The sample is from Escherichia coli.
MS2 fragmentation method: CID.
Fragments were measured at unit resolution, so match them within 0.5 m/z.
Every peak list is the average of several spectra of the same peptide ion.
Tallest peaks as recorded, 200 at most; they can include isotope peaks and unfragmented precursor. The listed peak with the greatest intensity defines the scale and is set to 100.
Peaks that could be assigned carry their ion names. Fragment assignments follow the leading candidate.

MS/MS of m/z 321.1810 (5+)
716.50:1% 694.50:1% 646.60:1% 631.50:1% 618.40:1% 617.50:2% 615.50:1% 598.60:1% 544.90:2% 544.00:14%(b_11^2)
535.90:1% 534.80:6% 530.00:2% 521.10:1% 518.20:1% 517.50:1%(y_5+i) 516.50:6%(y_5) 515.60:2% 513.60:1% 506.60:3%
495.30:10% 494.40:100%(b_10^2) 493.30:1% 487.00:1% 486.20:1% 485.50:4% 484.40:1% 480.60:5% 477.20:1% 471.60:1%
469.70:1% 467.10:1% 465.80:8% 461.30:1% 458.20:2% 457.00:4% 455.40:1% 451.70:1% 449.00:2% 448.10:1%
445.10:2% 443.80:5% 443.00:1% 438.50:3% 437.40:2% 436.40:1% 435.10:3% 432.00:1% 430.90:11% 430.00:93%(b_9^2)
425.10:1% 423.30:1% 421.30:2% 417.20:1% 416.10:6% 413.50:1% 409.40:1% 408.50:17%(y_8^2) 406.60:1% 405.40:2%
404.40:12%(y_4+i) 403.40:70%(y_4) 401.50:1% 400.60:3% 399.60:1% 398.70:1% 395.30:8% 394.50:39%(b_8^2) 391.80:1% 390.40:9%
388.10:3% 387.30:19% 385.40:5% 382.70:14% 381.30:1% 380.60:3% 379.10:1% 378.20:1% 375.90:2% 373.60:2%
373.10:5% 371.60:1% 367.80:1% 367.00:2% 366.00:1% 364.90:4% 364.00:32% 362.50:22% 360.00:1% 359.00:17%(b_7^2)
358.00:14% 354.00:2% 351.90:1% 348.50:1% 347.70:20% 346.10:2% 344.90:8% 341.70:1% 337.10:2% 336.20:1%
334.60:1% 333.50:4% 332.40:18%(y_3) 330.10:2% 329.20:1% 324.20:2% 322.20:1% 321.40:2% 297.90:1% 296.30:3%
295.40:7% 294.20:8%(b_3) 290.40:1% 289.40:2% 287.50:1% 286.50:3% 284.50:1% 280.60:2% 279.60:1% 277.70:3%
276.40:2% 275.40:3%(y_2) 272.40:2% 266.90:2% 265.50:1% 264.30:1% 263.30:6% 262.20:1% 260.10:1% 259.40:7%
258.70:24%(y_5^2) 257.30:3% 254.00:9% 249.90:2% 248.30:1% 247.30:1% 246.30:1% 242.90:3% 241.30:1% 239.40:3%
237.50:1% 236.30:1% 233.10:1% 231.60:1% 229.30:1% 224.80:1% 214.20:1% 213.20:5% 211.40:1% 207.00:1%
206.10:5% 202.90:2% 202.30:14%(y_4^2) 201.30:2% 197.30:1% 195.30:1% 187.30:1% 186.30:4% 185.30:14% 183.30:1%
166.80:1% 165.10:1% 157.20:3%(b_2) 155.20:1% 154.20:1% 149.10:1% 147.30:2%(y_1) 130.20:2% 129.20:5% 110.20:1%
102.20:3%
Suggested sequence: GVHEGHVAAEVIAGKK [99%]
PTMs: none | Calculated mass: 1600.8685 Da | Intensity explained: 49% | Protein match: Dihydrolipoyl dehydrogenase (lpdA, P0A9P0) | Residues: 324-339 | Species: Escherichia coli